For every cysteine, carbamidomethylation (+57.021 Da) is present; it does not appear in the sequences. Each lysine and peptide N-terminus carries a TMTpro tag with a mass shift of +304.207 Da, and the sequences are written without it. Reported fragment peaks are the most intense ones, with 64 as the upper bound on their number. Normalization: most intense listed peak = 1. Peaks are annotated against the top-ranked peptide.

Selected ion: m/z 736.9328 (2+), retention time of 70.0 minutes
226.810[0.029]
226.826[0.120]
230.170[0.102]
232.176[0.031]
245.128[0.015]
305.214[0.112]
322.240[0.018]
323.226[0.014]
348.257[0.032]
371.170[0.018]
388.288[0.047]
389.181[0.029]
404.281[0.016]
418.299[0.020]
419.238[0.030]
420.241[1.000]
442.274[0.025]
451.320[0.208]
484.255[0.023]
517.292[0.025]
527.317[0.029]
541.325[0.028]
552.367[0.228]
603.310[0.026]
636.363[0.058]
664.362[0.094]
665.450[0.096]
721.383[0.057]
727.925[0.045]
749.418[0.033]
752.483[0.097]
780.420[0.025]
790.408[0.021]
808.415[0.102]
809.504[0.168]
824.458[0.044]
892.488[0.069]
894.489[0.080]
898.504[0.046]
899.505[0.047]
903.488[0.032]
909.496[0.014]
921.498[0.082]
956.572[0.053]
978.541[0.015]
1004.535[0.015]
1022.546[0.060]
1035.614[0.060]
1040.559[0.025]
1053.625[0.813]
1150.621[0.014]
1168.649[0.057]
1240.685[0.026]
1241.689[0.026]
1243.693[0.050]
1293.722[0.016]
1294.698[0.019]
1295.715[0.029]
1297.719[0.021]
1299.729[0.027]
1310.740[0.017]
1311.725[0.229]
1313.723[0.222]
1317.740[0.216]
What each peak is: 451.32 -> y1 +K; 552.37 -> y2 +T; 665.45 -> y3 +L; 752.48 -> y4 +S; 809.50 -> y5 +G; 956.57 -> y6 +F; 1053.63 -> y7 +P; 527.32 -> y7++; 420.24 -> b1 +D; 517.29 -> b2 +P; 664.36 -> b3 +F; 721.38 -> b4 +G; 808.42 -> b5 +S; 921.50 -> b6 +L; 1022.55 -> b7 +T; 1035.61 -> y7-H2O; 790.41 -> b5-H2O; 903.49 -> b6-H2O; 1004.54 -> b7-H2O; 636.36 -> a3; 780.42 -> a5; 727.93 -> parent-H2O++; 245.13 -> internal PF; 389.18 -> internal PFGS; 603.31 -> internal PFGSLT; 305.21 -> cleaved tag
ID: DPFGSLTK - 99%
PTMs: only the fixed ones | Elemental formula: C55[13C]14H111N11[15N]4O19 | Calculated monoisotopic mass: 1471.8532 Da | Bond coverage: 7 of 7 | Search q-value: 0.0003 | Source protein: Cyclic nucleotide-binding domain-containing protein (Bd3374, Q6MI06) | Protein positions: 395-402 | Species: Bdellovibrio bacteriovorus | Neutral mass: 1471.851 Da | Order not shown by the fragments: none

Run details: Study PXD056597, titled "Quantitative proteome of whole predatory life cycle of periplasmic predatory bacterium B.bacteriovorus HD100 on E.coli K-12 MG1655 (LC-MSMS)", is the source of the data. Sample from Bdellovibrio bacteriovorus HD100. Experimental condition: strain: HD100 and K-12 MG1655; material: cell pellet; genotype: wild type; medium: Ca/HEPES buffer. Digestion protease: trypsin. MS/MS acquired on Orbitrap Fusion Lumos.